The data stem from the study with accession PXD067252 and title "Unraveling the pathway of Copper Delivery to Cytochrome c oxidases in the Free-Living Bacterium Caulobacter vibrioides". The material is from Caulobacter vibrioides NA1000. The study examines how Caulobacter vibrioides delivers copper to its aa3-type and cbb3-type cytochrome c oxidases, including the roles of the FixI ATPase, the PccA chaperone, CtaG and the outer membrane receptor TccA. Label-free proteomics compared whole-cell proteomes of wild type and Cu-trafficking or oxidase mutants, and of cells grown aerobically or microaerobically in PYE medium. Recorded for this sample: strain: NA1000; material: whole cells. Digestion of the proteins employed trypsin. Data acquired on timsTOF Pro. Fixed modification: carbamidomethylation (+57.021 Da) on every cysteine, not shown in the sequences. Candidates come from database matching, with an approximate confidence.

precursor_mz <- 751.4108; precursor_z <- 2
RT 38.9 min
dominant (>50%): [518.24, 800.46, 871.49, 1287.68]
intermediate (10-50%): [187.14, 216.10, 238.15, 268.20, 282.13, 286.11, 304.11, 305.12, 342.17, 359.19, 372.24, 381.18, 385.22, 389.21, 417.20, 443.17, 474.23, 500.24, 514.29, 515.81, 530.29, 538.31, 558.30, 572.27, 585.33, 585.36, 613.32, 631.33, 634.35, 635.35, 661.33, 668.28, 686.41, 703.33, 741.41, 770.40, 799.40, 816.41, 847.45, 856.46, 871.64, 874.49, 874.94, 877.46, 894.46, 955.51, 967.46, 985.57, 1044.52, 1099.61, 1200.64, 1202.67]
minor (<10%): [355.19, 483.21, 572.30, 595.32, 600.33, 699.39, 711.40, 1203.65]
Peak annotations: 359.19 is y3 +DPK, 585.36 is y5 +II, 686.41 is y6 +T, 800.46 is y7 +N, 871.49 is y8 +A, 1099.61 is y10 +DI, 1200.64 is y11 +T, 1287.68 is y12 +S, 518.24 is b5, 631.33 is b6 +I, 816.41 is b8 +AN, 342.17 is y3-NH3, 635.35 is y12-H2O^2, 385.22 is b4-H2O, 500.24 is b5-H2O, 613.32 is b6-H2O, 187.14 is a2, 216.10 is int(NT), 417.20 is int(ISTD)
Peptide matches:
1. TISTDIANTIIDPK (confidence 99%)
Modifications: none
Elemental formula: C65H112N16O24
Monoisotopic mass: 1500.8035 Da
Precursor error: +2.3 ppm
Intensity explained: 47%
Cleavages seen: 9 of 13
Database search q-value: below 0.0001